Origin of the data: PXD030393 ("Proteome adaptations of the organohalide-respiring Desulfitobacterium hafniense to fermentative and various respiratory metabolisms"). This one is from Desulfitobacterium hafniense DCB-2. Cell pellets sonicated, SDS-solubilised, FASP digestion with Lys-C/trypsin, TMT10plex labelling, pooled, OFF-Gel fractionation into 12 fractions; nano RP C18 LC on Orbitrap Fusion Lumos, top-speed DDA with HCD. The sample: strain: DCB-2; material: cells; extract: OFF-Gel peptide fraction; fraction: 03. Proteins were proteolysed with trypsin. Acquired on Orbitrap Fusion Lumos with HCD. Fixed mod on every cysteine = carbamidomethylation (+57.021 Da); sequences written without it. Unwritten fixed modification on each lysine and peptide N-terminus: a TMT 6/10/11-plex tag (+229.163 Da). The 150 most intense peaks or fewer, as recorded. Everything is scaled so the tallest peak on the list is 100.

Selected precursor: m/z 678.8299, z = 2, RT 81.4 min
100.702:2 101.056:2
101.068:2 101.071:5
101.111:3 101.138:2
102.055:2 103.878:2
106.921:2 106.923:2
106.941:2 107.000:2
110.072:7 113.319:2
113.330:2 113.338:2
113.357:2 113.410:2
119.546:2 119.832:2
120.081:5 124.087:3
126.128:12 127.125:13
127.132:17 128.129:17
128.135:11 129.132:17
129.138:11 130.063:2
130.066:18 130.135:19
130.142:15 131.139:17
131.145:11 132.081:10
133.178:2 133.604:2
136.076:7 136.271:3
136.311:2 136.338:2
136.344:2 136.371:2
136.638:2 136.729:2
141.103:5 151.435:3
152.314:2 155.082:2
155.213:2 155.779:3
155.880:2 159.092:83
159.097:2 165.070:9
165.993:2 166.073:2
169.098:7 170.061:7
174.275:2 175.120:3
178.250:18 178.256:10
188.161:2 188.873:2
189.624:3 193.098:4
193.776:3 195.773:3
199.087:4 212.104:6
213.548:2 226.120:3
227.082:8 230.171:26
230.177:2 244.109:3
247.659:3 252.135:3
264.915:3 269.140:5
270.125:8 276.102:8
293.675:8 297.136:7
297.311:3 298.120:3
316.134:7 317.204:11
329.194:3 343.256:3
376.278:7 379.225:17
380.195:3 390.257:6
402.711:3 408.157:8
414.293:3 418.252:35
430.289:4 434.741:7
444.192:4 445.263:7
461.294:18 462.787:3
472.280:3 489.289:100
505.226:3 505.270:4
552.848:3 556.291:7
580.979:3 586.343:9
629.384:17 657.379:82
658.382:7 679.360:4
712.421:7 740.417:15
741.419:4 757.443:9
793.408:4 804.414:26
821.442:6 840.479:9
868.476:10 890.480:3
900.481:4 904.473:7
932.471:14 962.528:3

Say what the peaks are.
b1	317.204
b2	418.252
b3	489.289
b4	586.343
b5	657.379
b6	804.414
b7	932.471
b6-CH4SO	740.417
b7-CH4SO	868.476
a2	390.257
a3	461.294
a5	629.384
int AP-CO	141.103
int AP	169.098
int WG	244.109
int M[Oxidation]Q	276.102
int PAM[Oxidation]	316.134
int PAM[Oxidation]Q	444.192
imm Q	101.071
imm Y	136.076
imm W	159.092
intact tag	230.171
reporter	126.128
reporter	127.125
reporter	127.132
reporter	128.129
reporter	128.135
reporter	129.132
reporter	129.138
reporter	130.135
reporter	130.142
reporter	131.139
reporter	131.145
b5 iso1	658.382
b6-CH4SO iso1	741.419

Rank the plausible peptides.
STAPAM[Oxidation]QWGY
Est. probability: 98%

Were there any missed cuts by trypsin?
No missed sites.